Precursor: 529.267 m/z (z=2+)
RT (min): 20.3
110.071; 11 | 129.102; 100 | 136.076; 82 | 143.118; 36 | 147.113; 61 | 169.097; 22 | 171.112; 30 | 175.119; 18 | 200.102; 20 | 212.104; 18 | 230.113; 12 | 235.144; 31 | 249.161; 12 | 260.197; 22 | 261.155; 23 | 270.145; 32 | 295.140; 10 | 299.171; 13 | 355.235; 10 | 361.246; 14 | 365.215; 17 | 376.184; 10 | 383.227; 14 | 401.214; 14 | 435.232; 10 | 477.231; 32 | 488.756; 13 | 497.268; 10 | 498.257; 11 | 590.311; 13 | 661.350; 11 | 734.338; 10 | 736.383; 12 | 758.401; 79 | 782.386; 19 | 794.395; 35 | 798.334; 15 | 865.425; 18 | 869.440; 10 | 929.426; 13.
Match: KEM(ox)ETYLK, 90%
Chemical formula: C46H76N10O16S
Theoretical neutral mass: 1056.5161 Da
Intensity explained: 38%
Bonds covered: 3 of 7
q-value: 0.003
Species: Homo sapiens
Measured neutral mass: 1056.519 Da
Residues the ladder does not order: E2-Y6
Marked peaks:
129.102 y1-H2O
136.076 imm Y
147.113 y1
260.197 y2
497.268 p-CH4SO²⁺
734.338 b6-CH4SO
736.383 y6-CH4SO
782.386 y6-H2O
798.334 b6
865.425 y7-CH4SO
929.426 y7

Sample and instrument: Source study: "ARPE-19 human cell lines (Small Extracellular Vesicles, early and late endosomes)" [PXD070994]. The sample derives from Homo sapiens. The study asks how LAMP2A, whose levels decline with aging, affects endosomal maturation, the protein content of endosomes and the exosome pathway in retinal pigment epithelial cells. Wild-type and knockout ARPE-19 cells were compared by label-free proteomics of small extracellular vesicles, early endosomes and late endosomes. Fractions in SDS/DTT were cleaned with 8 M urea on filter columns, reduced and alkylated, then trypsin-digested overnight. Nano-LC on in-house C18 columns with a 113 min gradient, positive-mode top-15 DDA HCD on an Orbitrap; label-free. Sample conditions: strain: ARPE-19; material: small extracellular vesicles. Protease: trypsin. Instrument for these spectra: Q Exactive HF.